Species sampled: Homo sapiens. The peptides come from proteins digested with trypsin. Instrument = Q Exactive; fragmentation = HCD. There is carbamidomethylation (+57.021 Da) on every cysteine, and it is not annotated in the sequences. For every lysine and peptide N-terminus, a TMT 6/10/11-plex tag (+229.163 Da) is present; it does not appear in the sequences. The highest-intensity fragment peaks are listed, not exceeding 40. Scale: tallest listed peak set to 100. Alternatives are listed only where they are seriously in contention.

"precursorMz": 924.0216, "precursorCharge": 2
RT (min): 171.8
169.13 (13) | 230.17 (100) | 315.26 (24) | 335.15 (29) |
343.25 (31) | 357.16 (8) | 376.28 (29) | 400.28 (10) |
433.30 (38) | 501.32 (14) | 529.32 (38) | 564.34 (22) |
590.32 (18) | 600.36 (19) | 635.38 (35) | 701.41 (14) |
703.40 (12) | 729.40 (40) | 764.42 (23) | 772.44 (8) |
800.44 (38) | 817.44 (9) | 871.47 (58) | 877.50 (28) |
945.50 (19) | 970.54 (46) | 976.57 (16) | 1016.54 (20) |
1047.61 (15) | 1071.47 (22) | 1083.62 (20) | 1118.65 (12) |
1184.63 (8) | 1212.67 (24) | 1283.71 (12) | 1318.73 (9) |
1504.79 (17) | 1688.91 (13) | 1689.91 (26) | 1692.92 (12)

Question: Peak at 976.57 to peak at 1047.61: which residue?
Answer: Observed 71.04, residue mass 71.04, matched to alanine (A).

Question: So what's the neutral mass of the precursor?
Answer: The m/z less the proton mass (1.00728), all multiplied by 2, is 1846.029 Da.

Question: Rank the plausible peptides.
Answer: IGEAEAAVIEAMGK
Confidence: 0.99

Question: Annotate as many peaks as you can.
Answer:
whole tag	230.17
a1	315.26
b1	343.25
y1	376.28
b2	400.28
y2	433.30
a3	501.32
b3	529.32
y3	564.34
b4	600.36
y4	635.38
a5	701.41
b5	729.40
y5	764.42
a6	772.44
b6	800.44
b7	871.47
y6	877.50
b8	970.54
y7	976.57
y8	1047.61
b9	1083.62
y9	1118.65
b10	1212.67
b11	1283.71
y11	1318.73
y13	1504.79